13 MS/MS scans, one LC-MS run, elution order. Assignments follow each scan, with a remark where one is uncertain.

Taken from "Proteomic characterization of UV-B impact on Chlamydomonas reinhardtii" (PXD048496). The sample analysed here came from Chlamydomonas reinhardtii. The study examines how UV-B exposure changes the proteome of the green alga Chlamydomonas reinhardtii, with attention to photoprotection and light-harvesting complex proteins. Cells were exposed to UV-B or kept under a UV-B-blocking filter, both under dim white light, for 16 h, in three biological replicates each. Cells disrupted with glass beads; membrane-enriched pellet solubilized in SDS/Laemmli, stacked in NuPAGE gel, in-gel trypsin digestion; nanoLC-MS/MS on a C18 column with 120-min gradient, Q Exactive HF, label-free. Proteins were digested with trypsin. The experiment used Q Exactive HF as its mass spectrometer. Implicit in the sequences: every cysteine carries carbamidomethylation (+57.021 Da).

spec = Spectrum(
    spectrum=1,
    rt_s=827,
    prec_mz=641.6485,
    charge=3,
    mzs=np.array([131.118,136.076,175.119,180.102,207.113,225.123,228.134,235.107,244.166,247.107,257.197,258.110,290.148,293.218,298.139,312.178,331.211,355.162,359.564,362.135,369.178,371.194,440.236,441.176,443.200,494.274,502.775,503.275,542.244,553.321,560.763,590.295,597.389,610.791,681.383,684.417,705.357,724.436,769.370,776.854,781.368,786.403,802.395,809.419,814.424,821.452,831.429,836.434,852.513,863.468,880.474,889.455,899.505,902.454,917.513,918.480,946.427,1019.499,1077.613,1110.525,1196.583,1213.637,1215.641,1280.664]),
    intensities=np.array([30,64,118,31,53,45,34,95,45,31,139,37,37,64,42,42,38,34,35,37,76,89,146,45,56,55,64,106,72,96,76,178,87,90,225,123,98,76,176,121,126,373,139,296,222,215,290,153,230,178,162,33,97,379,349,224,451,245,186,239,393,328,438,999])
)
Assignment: LQEVADASNDAQQIQHR
Reliability: high, 90%
What each peak is: 175.12 y1 +R; 312.18 y2 +H; 440.24 y3 +Q; 553.32 y4 +I; 681.38 y5 +Q; 880.47 y7 +AQ; 1196.58 y10 +SND; 371.19 b3 +LQE; 225.12 b2-NH3

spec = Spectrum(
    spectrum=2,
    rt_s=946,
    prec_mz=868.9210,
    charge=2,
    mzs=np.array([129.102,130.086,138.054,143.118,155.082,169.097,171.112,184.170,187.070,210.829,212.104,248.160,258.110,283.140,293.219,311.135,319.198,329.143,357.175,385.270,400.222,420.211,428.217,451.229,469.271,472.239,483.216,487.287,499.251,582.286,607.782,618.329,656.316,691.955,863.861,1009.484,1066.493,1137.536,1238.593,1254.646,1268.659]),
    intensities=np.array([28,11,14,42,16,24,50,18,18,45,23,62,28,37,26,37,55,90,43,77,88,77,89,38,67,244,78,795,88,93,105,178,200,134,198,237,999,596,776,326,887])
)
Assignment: AVEGAATAGGGCFTPAATK
Reliability: very high, 99%
What each peak is: 248.16 y2 +TK; 319.20 y3 +A; 487.29 y5 +PA; 1009.48 y10; 1066.49 y11 +G; 1137.54 y12 +A; 1238.59 y13 +T; 171.11 b2 +AV; 357.18 b4 +EG; 428.22 b5 +A; 499.25 b6 +A; 129.10 y1-H2O; 130.09 y1-NH3; 469.27 y5-H2O; 582.29 b7-H2O; 143.12 a2; 400.22 a5; 169.10 int. PA; 187.07 int. EG; 258.11 int. EGA; 329.14 int. EGAA

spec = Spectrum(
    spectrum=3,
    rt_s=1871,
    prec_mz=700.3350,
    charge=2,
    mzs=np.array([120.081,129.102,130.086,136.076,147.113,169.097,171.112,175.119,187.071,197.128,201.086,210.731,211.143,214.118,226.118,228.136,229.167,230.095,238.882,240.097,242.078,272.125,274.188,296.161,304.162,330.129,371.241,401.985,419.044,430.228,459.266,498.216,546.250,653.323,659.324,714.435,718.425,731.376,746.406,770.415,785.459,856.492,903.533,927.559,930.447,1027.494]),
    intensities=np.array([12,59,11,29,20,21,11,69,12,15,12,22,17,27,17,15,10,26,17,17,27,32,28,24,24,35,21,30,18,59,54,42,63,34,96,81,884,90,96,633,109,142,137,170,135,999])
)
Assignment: GDSLPCPVDLNGR
Reliability: high, 90%
What each peak is: 175.12 y1 +R; 459.27 y4 +LNG; 770.42 y7 +PVD; 930.45 y8 +C; 1027.49 y9 +P; 242.08 b3-H2O; 197.13 int. PV; 211.14 int. LP; 228.14 int. LN

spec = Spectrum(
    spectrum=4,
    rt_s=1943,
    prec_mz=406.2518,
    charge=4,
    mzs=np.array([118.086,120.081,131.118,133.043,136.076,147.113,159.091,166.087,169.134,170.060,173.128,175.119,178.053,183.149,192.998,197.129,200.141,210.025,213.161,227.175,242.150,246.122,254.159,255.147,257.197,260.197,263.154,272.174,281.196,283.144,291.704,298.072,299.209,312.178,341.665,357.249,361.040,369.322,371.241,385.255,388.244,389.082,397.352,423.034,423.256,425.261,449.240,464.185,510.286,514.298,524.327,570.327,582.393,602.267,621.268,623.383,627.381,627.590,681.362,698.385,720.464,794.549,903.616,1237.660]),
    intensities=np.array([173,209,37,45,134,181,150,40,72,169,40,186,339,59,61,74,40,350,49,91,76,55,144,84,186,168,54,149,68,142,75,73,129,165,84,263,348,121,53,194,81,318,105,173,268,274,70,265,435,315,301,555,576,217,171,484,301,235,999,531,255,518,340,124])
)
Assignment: RPTSCLLVLPKPIK
Reliability: very high, 99%
What each peak is: 147.11 y1 +K; 260.20 y2 +I; 357.25 y3 +P; 582.39 y5 +PK; 291.70 y5++; 794.55 y7 +VL; 254.16 b2 +RP; 602.27 b5 +TSC; 133.04 C(cam) immonium

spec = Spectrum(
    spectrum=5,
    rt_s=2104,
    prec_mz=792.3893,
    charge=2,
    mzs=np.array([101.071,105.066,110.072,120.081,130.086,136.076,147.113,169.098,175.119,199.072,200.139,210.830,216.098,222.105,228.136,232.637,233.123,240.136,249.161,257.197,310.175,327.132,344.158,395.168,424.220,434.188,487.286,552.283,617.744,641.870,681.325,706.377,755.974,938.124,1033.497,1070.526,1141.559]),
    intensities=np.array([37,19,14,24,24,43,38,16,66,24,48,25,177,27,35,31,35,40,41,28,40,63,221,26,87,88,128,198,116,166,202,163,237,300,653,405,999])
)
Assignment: SQQVAFELEGANYK
Reliability: very high, 99%
What each peak is: 147.11 y1 +K; 310.18 y2 +Y; 424.22 y3 +N; 552.28 y5 +GA; 681.33 y6 +E; 1070.53 y9 +FEL; 1141.56 y10 +A; 216.10 b2 +SQ; 344.16 b3 +Q; 130.09 y1-NH3; 199.07 b2-NH3; 327.13 b3-NH3; 200.14 int. QV-CO; 228.14 int. QV; 101.07 Q immonium; 120.08 F immonium; 136.08 Y immonium

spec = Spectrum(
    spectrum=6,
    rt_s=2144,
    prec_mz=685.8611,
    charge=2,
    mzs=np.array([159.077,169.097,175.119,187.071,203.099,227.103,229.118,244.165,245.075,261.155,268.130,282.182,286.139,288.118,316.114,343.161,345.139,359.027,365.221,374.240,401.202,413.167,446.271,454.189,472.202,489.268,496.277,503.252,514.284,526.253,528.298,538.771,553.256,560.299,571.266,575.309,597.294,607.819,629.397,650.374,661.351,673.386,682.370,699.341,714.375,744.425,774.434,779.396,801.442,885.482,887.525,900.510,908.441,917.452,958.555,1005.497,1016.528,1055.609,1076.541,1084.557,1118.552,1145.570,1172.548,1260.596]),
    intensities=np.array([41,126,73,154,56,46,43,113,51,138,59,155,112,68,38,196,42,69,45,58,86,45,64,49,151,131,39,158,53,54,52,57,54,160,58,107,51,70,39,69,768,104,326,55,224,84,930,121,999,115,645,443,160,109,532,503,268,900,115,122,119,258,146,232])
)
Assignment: ADEPALLTADINK
Reliability: very high, 99%
What each peak is: 261.16 y2 +NK; 374.24 y3 +I; 489.27 y4 +D; 560.30 y5 +A; 661.35 y6 +T; 774.43 y7 +L; 887.53 y8 +L; 958.56 y9 +A; 1055.61 y10 +P; 187.07 b2 +AD; 316.11 b3 +E; 413.17 b4 +P; 159.08 a2; 288.12 a3; 169.10 int. PA; 227.10 int. EP; 229.12 int. DI; 245.08 int. DE; 282.18 int. PAL; 343.16 int. DIN; 401.20 int. LTAD

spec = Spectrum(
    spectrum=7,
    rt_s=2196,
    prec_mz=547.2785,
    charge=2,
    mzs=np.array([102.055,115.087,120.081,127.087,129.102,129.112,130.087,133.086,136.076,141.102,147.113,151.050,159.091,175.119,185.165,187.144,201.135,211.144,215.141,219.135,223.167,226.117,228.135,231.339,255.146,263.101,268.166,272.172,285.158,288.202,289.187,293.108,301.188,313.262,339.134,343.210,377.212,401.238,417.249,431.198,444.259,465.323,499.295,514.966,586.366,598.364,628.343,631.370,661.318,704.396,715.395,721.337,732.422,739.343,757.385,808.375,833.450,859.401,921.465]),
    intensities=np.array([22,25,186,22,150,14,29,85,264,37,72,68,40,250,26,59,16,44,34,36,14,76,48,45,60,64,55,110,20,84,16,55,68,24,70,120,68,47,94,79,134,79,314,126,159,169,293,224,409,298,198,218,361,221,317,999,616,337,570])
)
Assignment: ATLFDEEIR
Reliability: very high, 99%
What each peak is: 175.12 y1 +R; 288.20 y2 +I; 417.25 y3 +E; 661.32 y5 +DE; 808.38 y6 +F; 921.47 y7 +L; 268.17 b3-H2O; 102.06 E immonium; 120.08 F immonium; 129.11 R immonium

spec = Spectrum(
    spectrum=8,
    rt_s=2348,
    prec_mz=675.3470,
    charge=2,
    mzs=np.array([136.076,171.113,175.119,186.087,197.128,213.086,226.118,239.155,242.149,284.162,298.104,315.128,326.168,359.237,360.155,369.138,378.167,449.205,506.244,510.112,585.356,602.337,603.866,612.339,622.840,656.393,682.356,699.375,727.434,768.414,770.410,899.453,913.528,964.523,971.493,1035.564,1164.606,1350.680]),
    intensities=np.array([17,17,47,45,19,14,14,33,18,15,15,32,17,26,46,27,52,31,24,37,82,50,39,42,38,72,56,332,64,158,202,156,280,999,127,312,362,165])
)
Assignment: GQEAPVSYVMIR
Reliability: high, 90%
What each peak is: 175.12 y1 +R; 768.41 y6; 964.52 y8 +PV; 1035.56 y9 +A; 1164.61 y10 +E; 186.09 b2 +GQ; 315.13 b3 +E; 298.10 b3-NH3; 369.14 b4-NH3; 197.13 int. PV; 284.16 int. PVS; 136.08 Y immonium

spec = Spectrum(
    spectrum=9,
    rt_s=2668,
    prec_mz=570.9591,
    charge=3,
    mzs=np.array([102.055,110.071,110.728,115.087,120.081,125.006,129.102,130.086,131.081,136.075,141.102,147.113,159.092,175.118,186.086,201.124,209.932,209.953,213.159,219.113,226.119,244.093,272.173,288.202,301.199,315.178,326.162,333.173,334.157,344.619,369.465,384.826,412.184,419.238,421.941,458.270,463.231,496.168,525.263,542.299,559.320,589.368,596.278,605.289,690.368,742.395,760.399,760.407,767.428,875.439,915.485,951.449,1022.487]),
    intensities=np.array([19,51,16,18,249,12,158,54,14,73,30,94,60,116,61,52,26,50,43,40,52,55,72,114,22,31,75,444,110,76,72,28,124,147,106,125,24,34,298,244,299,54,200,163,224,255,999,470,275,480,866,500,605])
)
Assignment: KGDQLFFDWRPSSK
Reliability: high, 90%
What each peak is: 147.11 y1 +K; 760.41 y6; 875.44 y7 +D; 1022.49 y8 +F; 542.30 b5; 951.45 b8 +FFD; 129.10 y1-H2O; 130.09 y1-NH3; 742.40 y6-H2O; 412.18 b4-NH3; 525.26 b5-NH3; 120.08 F immonium; 159.09 W immonium

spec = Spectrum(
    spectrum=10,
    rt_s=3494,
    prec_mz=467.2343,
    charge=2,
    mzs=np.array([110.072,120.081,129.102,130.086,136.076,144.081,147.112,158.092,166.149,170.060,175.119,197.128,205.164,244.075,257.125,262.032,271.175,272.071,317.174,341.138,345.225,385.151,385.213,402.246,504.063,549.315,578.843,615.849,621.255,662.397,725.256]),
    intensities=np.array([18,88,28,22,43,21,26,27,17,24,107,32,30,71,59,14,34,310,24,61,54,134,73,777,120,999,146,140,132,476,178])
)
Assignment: [Gln->pyro-Glu]-QCLFGGLR
Reliability: very high, 99%
What each peak is: 175.12 y1 +R; 345.23 y3 +GL; 402.25 y4 +G; 549.32 y5 +F; 662.40 y6 +L; 272.07 b2 +[Gln->pyro-Glu]-QC; 385.15 b3 +L; 158.09 y1-NH3; 271.18 y2-NH3; 244.08 a2; 120.08 F immonium

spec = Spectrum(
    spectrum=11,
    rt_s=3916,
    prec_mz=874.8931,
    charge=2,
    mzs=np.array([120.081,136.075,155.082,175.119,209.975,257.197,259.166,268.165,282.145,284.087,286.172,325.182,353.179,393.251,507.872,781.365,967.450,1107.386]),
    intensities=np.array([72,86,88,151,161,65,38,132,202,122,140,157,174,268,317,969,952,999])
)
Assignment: [Gln->pyro-Glu]-QGLANDAEWSGEDFVK
Reliability: high, 90%
What each peak is: 393.25 y3 +FVK; 781.37 y7; 967.45 y8 +W; 282.15 b3 +[Gln->pyro-Glu]-QGL; 353.18 b4 +A; 120.08 F immonium

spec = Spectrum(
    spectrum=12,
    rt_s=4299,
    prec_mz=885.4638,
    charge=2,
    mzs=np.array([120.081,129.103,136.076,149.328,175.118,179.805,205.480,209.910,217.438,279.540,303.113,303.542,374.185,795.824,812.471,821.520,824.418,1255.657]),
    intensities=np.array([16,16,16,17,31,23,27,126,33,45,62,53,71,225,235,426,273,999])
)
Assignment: GMNVLLNDTNPLALER
Reliability: high, 90%
What each peak is: 175.12 y1 +R; 812.47 y7; 1255.66 y11; 303.11 b3 +GMN

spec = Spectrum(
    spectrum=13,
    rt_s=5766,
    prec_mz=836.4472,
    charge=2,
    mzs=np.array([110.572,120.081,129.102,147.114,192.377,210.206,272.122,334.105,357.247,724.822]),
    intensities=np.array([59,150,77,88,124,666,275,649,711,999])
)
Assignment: ADM[Oxidation]VIEAVIEDIPLK
Reliability: low, 60%
What each peak is: 147.11 y1 +K; 357.25 y3 +PL; 334.11 b3 +ADM[Oxidation]; 129.10 y1-H2O